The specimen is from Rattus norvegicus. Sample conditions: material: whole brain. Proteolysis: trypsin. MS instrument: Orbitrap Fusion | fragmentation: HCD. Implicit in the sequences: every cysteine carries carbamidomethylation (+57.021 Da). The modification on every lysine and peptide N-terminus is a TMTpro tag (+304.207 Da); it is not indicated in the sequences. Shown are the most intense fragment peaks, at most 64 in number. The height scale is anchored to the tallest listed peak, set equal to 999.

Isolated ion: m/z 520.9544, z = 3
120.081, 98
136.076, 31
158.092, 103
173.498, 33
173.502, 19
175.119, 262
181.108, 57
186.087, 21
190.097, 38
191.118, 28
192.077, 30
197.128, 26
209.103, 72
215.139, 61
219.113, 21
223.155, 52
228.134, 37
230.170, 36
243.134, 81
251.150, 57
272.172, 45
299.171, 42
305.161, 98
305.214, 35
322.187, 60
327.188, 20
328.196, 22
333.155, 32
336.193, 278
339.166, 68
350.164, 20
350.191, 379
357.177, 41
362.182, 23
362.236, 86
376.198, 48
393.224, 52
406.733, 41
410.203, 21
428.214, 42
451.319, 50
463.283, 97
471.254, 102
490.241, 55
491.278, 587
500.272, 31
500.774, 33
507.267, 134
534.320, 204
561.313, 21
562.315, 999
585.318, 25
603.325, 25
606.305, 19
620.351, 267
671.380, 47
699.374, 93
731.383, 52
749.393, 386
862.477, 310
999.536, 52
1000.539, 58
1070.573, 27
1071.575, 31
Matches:
1. GEAHLELNAFR [secure]
Modified residues: only the fixed ones
Precursor mass error: +2.1 ppm
Backbone bonds with an ion: 10 of 10
Order not shown by the fragments: none
Matched peaks:
120.08,Imm-F
158.09,y1-NH3
175.12,y1
181.11,int(AH-CO)
186.09,int(NA)
191.12,int(AF-CO)
209.10,int(AH)
215.14,int(LE-CO)
219.11,int(AF)
223.16,int(HL-CO)
228.13,int(LN)
243.13,int(LE)
251.15,int(HL)
299.17,int(LNA)
305.16,y2-NH3
305.21,whole tag
322.19,y2
333.16,int(NAF)
339.17,int(ELN-H2O)
350.19,b4^2
357.18,int(ELN)
362.24,b1
376.20,y3-NH3
393.22,y3
406.73,b5^2
428.21,int(ELNA)
463.28,a2
471.25,b6^2
490.24,y4-NH3
491.28,b2
500.27,y8^2
500.77,y8^2 iso1
507.27,y4
534.32,a3
562.32,b3
603.33,y5-NH3
620.35,y5
671.38,a4
699.37,b4
731.38,y6-H2O
749.39,y6
862.48,y7
999.54,y8
1000.54,y8 iso1
1070.57,y9
1071.58,y9 iso1